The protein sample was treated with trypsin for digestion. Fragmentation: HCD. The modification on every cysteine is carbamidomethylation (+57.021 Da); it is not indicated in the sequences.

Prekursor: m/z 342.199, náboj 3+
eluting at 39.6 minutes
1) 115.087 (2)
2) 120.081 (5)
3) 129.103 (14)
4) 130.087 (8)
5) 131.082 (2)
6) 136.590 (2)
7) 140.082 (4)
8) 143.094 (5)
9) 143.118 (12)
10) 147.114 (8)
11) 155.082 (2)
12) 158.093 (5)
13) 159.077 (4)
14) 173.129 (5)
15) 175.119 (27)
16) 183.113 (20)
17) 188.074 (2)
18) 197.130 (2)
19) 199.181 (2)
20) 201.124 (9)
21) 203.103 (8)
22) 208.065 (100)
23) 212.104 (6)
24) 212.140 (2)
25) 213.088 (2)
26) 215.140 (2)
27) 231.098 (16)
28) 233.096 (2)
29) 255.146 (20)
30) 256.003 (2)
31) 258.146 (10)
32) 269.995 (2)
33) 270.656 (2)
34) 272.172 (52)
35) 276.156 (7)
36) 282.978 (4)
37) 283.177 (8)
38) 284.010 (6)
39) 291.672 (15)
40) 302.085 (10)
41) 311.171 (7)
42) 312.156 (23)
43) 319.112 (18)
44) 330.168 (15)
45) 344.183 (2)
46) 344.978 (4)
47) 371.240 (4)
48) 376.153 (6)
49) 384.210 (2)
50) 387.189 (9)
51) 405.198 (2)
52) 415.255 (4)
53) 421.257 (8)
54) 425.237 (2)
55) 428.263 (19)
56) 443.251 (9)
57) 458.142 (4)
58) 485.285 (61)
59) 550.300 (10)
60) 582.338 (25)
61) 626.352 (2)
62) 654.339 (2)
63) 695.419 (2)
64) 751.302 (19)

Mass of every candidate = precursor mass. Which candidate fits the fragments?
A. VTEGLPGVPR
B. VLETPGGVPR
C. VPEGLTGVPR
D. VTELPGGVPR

D, that is, VTELPGGVPR. Matched ions (b and y): 10 for A, 10 for B, 7 for C and 12 for D.

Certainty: 99%
Peaks accounted for:
* 136.590 = y2(2+)
* 155.082 = PG internal
* 158.093 = y1-17
* 173.129 = a2
* 175.119 = y1
* 183.113 = b2-18
* 197.130 = VP internal
* 201.124 = b2
* 203.103 = TE-28 internal
* 212.104 = PGG internal
* 213.088 = TE-18 internal
* 231.098 = TE internal
* 255.146 = y2-17
* 272.172 = y2
* 291.672 = y6(2+)
* 311.171 = PGGV internal
* 312.156 = b3-18
* 330.168 = b3
* 344.183 = TEL internal
* 371.240 = y3
* 415.255 = a4
* 425.237 = b4-18
* 428.263 = y4
* 443.251 = b4
* 485.285 = y5
* 582.338 = y6
* 695.419 = y7